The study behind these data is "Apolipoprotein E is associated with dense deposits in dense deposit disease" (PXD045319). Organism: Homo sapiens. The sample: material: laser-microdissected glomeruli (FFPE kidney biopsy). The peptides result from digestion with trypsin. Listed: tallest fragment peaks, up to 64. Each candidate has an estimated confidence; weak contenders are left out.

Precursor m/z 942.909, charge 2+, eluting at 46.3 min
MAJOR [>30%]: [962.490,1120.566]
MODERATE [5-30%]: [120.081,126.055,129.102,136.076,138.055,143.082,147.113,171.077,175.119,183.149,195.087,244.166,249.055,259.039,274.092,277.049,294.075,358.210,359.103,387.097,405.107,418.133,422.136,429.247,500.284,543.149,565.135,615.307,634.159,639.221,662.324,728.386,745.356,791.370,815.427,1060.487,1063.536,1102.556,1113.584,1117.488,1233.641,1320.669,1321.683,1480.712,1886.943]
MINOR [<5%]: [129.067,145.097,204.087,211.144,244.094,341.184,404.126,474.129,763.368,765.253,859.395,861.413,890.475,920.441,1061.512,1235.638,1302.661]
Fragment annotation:
147.113: y1+ +K
244.166: y2+ +P
358.210: y3+ +N
429.247: y4+ +A
500.284: y5+ +A
615.307: y6+ +D
728.386: y7+ +L
815.427: y8+ +S
962.490: y9+ +F
1063.536: y10+ +T
1120.566: y11+ +G
1233.641: y12+ +L
1320.669: y13+ +S
1480.712: y14+ +C(cam)
405.107: b3+ +C(cam)DQ(deam)
565.135: b4+ +C(cam)
765.253: b6+ +SL
129.102: y1-H2O+
341.184: y3-NH3+
1102.556: y11-H2O+
1302.661: y13-H2O+
387.097: b3-H2O+
634.159: b5-H2O+
143.082: internal AA
120.081: immonium F
1321.683: y13+ M+1
Matches:
1. C(cam)DQ(deam)C(cam)SLGTFSLDAANPK - 70%
Neutral mass: 1883.803 Da